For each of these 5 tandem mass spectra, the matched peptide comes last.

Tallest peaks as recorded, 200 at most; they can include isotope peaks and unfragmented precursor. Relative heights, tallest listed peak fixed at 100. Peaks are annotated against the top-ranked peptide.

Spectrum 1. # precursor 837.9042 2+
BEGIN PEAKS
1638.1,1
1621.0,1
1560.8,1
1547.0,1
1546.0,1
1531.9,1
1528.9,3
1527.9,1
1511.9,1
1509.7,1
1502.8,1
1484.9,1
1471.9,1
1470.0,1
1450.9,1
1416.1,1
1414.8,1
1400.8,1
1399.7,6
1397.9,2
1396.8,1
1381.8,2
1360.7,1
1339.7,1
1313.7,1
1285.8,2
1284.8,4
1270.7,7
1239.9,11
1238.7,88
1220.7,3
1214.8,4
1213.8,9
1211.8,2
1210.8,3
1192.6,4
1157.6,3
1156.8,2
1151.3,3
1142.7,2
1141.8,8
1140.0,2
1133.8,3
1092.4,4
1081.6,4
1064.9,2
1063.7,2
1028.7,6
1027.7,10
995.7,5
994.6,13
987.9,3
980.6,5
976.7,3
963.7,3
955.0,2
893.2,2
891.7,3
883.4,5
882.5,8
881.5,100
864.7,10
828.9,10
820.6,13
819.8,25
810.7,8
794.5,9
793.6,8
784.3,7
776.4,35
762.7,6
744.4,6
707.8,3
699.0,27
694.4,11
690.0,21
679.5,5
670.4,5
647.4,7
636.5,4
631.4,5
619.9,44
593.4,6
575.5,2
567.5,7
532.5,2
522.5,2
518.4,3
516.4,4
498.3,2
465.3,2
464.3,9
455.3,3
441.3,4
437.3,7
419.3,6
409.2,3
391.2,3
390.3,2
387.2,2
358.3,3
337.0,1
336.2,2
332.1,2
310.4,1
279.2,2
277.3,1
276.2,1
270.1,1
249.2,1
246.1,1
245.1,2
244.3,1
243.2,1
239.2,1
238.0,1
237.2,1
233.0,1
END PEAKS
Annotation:
* 518.4 = y4+
* 647.4 = y5+
* 881.5 = y7+
* 441.3 = y7++
* 994.6 = y8+
* 1141.8 = y9+
* 1238.7 = y10+
* 619.9 = y10++
* 670.4 = y11++
* 699.0 = y12++
* 437.3 = b4+
* 794.5 = b7+
* 1157.6 = b10+
* 1270.7 = b11+
* 1399.7 = b12+
* 1528.9 = b13+
* 387.2 = y3-H2O+
* 976.7 = y8-H2O+
* 1220.7 = y10-H2O+
* 690.0 = y12-H2O++
* 419.3 = b4-H2O+
* 516.4 = b5-H2O+
* 776.4 = b7-H2O+
* 1381.8 = b12-H2O+
* 409.2 = a4+
* 828.9 = parent-H2O++
* 882.5 = y7+ iso1
* 995.7 = y8+ iso1
* 1142.7 = y9+ iso1
* 1239.9 = y10+ iso1
* 1400.8 = b12+ iso1
Top hit: YDGTPFLPHEIEEK (very high)
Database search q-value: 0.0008
Order not fixed by the main ion series: Y1-D2, P8-H9

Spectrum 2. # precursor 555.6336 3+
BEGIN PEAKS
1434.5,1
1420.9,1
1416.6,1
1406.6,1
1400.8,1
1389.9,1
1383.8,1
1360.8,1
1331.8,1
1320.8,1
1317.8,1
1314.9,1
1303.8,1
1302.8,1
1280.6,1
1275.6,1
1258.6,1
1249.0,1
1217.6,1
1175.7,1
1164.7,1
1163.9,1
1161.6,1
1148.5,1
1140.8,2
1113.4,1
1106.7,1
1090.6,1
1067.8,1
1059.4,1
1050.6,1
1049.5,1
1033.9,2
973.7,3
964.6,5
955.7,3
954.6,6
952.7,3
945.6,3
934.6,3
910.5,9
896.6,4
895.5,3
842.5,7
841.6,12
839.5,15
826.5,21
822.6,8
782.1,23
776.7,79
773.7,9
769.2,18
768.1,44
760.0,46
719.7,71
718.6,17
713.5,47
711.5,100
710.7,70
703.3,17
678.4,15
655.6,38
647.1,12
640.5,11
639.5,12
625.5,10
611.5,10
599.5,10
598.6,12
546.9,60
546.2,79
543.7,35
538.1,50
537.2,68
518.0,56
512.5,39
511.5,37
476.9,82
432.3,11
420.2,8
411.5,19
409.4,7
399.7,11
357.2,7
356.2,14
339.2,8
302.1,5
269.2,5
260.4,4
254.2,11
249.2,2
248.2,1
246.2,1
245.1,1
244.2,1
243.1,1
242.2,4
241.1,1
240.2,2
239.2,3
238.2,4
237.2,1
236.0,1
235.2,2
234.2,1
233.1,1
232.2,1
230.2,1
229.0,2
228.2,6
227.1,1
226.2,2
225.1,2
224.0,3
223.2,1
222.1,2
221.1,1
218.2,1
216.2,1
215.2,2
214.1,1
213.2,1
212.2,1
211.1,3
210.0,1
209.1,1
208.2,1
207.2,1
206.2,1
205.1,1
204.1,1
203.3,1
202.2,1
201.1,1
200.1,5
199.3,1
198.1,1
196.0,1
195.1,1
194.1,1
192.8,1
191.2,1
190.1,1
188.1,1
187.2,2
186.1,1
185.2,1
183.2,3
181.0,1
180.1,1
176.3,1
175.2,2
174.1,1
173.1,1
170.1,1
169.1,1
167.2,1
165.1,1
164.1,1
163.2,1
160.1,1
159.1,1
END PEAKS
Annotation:
* 260.4 = y2+
* 711.5 = y5+
* 839.5 = y6+
* 420.2 = y6++
* 952.7 = y7+
* 476.9 = y7++
* 598.6 = y9++
* 399.7 = y9+++
* 655.6 = y10++
* 719.7 = y11++
* 776.7 = y12++
* 518.0 = y12+++
* 228.2 = b2+
* 356.2 = b3+
* 713.5 = b6+
* 826.5 = b7+
* 954.6 = b8+
* 639.5 = b10++
* 703.3 = b11++
* 760.0 = b12++
* 242.2 = y2-H2O+
* 211.1 = b2-NH3+
* 339.2 = b3-NH3+
* 200.1 = a2+
* 955.7 = b8+ iso1
Top hit: LNQNKDIQWHQIK (very high)
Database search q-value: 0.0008
Order not fixed by the main ion series: K5-D6, W9-H10

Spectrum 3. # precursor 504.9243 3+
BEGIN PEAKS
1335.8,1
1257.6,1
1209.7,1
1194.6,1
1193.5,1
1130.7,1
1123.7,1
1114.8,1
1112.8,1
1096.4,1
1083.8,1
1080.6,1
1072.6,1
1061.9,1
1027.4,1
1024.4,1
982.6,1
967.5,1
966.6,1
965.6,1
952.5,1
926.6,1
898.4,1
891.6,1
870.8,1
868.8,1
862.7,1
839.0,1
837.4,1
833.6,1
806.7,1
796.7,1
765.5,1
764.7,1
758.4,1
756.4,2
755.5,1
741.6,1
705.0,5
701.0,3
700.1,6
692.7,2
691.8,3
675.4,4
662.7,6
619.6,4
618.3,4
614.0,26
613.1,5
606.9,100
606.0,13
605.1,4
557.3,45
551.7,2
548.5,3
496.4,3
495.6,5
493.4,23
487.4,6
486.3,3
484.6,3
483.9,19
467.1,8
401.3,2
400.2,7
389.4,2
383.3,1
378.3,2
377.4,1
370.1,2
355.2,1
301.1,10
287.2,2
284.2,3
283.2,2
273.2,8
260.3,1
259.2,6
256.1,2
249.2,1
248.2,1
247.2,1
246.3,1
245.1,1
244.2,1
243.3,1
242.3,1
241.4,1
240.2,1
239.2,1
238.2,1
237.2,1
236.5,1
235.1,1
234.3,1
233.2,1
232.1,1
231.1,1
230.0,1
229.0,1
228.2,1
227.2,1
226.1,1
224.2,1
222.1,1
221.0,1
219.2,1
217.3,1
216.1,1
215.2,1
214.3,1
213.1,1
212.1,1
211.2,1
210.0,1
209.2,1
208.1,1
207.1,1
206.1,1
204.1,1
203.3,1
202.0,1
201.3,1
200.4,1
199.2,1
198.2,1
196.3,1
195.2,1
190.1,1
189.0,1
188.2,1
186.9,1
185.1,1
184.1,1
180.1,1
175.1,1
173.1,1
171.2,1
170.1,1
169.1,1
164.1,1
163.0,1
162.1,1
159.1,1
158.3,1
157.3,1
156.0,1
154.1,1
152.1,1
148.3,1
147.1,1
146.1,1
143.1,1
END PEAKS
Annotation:
* 483.9 = y8++
* 557.3 = y9++
* 606.9 = y10++
* 700.1 = y11++
* 467.1 = y11+++
* 301.1 = b2+
* 400.2 = b3+
* 493.4 = b8++
* 283.2 = b2-H2O+
* 284.2 = b2-NH3+
* 273.2 = a2+
* 401.3 = b3+ iso1
Top hit: NWVFPIQTHENK (high)
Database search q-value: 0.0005
Order not fixed by the main ion series: P5-T8, H9-K12

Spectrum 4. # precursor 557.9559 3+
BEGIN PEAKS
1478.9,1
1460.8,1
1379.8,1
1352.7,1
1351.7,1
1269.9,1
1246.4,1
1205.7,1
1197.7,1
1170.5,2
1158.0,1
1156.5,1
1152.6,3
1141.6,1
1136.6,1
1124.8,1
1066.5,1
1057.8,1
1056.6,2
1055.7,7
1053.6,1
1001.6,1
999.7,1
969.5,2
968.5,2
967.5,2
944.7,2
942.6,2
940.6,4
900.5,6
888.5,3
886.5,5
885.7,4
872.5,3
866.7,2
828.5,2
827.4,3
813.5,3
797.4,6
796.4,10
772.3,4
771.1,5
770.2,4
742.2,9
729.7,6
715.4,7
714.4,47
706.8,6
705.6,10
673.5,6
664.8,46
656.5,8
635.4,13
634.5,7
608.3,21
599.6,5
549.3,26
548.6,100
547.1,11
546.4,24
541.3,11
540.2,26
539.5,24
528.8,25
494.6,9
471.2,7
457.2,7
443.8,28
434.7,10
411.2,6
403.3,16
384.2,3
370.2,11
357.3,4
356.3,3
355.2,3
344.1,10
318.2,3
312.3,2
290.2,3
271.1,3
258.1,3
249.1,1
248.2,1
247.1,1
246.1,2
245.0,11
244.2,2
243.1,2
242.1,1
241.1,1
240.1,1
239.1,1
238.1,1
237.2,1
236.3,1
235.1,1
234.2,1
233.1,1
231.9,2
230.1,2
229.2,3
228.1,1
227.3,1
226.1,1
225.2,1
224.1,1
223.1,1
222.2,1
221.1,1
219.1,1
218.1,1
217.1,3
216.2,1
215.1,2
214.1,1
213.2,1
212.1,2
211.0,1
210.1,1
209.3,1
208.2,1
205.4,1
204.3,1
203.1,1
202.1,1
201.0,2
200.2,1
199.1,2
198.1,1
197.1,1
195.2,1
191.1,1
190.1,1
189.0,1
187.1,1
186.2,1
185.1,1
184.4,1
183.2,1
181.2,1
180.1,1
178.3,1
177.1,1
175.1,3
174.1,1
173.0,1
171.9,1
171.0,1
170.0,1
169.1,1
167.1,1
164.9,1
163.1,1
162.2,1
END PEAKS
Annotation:
* 175.1 = y1+
* 403.3 = y3+
* 673.5 = y6+
* 608.3 = y11++
* 664.8 = y12++
* 443.8 = y12+++
* 714.4 = y13++
* 245.0 = b2+
* 344.1 = b3+
* 457.2 = b4+
* 813.5 = b7+
* 528.8 = b10++
* 1170.5 = b11+
* 635.4 = b12++
* 705.6 = y13-H2O++
* 796.4 = b7-NH3+
* 1152.6 = b11-H2O+
* 217.1 = a2+
* 797.4 = b7-NH3+ iso1
Top hit: DEVIIKDADGNVVER (very high)
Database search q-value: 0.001
Order not fixed by the main ion series: D1-E2, I5-D7, A8-D9, V13-E14

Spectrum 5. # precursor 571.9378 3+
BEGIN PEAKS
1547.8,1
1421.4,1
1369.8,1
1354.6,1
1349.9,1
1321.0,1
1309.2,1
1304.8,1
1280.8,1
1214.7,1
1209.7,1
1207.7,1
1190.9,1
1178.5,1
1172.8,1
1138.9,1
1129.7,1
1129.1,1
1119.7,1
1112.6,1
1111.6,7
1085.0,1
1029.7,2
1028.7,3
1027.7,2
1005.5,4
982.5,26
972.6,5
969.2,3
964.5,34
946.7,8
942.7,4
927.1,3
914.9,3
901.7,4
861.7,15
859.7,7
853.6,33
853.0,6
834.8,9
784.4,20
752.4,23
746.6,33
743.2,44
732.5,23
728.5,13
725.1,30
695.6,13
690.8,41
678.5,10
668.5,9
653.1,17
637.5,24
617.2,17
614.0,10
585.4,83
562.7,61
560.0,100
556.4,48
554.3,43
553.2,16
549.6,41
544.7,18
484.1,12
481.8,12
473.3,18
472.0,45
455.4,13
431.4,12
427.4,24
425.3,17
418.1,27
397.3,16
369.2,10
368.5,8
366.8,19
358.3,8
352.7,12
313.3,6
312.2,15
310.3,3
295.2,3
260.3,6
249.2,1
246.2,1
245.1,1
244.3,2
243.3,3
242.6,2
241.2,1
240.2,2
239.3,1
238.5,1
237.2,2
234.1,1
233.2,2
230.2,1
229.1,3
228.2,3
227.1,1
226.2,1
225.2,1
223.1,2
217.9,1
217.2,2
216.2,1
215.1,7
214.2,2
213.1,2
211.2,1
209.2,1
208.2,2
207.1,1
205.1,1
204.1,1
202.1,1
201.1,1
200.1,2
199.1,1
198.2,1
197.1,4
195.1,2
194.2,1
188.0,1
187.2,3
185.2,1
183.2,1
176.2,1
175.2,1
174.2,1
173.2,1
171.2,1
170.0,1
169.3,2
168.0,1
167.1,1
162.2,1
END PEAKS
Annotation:
* 637.5 = y5+
* 752.4 = y6+
* 853.6 = y7+
* 427.4 = y7++
* 982.5 = y8+
* 200.1 = b2+
* 358.3 = b4+
* 585.4 = b6+
* 732.5 = b7+
* 366.8 = b7++
* 861.7 = b8+
* 431.4 = b8++
* 481.8 = b9++
* 668.5 = b12++
* 260.3 = y2-H2O+
* 1111.6 = y9-H2O+
* 556.4 = y9-H2O++
* 455.4 = b5-NH3+
* 784.4 = b14++ or y14-H2O++
* 1112.6 = y9-H2O+ iso1
Top hit: KASANIFETDEETMK (very high)
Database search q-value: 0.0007
Order not fixed by the main ion series: K1-A2, S3-A4, N5-I6, T13-K15

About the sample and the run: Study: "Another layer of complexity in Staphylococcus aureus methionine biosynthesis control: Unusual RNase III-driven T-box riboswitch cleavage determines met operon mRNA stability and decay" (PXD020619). Sample species: Staphylococcus aureus subsp. aureus str. Newman. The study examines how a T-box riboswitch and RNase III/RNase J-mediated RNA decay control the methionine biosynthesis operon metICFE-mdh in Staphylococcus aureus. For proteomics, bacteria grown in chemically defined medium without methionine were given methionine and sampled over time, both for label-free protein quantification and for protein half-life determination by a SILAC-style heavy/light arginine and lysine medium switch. Proteins were cut into peptides with trypsin. Fragment masses are of low resolution, good to about 0.5 m/z.